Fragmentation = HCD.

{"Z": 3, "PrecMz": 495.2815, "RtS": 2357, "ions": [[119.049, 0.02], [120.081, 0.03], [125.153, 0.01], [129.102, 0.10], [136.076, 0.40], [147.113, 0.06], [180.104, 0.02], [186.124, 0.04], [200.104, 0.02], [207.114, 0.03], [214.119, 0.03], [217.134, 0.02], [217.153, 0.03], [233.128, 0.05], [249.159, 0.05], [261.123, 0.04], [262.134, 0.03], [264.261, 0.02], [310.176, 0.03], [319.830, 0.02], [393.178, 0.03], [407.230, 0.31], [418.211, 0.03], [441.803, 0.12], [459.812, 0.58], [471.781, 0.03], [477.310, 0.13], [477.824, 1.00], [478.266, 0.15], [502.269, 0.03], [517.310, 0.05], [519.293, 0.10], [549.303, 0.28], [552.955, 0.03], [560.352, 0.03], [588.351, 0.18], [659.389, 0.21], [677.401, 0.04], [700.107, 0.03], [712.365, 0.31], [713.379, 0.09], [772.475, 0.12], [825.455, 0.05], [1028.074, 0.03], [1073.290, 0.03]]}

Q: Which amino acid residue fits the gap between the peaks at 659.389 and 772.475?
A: They sit 113.086 apart, and that matches leucine or isoleucine (L/I) (residue mass 113.084).

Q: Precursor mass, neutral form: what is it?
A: From (m/z − 1.00728) × 3 we get 1482.823 Da.

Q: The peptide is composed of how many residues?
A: Its length is 13 residues.

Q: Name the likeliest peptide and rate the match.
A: KIFQAALYAAPYK
Est. probability: 99%

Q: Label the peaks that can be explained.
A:
147.113,y(1)
310.176,y(2)
407.230,y(3)
478.266,y(4)
549.303,y(5)
712.365,y(6)
825.455,y(7)
517.310,b(4)
588.351,b(5)
659.389,b(6)
772.475,b(7)
129.102,y(1)-18
186.124,b(3)-18(2+)
560.352,a(5)
200.104,internal QA
233.128,internal PY-28
261.123,internal PY
418.211,internal FQAA
120.081,Imm-F
136.076,Imm-Y

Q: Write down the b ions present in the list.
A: b4, b5, b6 and b7.

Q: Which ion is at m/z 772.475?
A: Assignment for m/z 772.475: b(7), i.e. the first 7 residues (KIFQAAL), charge 1+.

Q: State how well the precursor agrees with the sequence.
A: Taking 495.2818 as the calculated m/z, the error equals -0.5 ppm.

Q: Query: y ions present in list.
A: y1, y2, y3, y4, y5, y6 and y7.